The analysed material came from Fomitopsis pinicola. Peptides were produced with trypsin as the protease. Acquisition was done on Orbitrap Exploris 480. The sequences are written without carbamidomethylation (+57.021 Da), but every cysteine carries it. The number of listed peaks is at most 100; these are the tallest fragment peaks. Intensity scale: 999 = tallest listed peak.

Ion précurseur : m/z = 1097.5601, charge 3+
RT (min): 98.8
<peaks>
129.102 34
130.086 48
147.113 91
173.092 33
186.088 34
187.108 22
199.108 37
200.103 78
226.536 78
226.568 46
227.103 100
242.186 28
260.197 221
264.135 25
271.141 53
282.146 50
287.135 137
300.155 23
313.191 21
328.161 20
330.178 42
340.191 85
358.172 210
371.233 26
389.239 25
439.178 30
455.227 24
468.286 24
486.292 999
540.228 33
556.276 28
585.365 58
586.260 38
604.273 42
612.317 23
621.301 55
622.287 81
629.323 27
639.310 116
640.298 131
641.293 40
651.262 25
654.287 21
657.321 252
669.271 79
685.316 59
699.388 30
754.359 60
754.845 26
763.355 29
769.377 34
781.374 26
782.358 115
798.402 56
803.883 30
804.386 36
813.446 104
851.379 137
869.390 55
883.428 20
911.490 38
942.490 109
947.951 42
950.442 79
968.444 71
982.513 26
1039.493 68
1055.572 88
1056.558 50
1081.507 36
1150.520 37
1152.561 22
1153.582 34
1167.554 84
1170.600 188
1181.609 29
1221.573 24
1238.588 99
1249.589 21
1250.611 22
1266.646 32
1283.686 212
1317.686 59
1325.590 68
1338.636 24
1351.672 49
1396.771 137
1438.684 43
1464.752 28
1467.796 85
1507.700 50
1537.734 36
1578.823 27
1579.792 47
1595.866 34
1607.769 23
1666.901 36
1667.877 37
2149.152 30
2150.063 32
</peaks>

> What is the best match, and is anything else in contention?
TANAPTTPPDETEISVAQAIIDLENNVPELK, 0.99

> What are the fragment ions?
147.11 → y1
260.20 → y2
389.24 → y3
486.29 → y4
585.37 → y5
813.45 → y7
942.49 → y8
1055.57 → y9
1170.60 → y10
1283.69 → y11
1396.77 → y12
1467.80 → y13
1595.87 → y14
1666.90 → y15
1317.69 → y24++
173.09 → b2
287.14 → b3
358.17 → b4
455.23 → b5
556.28 → b6
657.32 → b7
1325.59 → b13
129.10 → y1-H2O
130.09 → y1-NH3
242.19 → y2-H2O
371.23 → y3-H2O
468.29 → y4-H2O
1153.58 → y10-NH3
639.31 → b7-H2O
640.30 → b7-NH3
1507.70 → b15-H2O
330.18 → a4
629.32 → a7
186.09 → internal-AN
187.11 → internal-SV
199.11 → internal-PT
200.10 → internal-AQ
227.10 → internal-PE
271.14 → internal-AQA
282.15 → internal-PTT-H2O
300.16 → internal-PTT
328.16 → internal-NNV
540.23 → internal-PPDET
669.27 → internal-PPDETE

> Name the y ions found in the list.
y1, y2, y3, y4, y5, y7, y8, y9, y10, y11, y12, y13, y14, y15 and y24.

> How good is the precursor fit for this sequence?
+0.6 ppm, based on a calculated m/z of 1097.5595.

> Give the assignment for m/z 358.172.
Identity of m/z 358.172: b4 - the first 4 residues (TANA), charge 1+.